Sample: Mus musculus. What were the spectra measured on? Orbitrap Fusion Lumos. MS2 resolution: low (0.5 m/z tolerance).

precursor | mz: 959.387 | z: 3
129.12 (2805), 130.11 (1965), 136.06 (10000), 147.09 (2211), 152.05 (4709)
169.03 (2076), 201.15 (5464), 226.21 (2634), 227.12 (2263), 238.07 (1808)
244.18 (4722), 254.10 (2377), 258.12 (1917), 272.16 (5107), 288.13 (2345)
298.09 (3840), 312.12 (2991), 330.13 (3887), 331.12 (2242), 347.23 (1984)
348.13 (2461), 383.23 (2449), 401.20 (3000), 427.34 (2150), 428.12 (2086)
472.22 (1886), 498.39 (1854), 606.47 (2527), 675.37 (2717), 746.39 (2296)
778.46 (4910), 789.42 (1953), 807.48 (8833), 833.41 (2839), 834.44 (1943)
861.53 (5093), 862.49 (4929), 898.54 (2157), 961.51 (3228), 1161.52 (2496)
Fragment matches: none
Possible peptides: not identified
Neutral mass: 2875.139 Da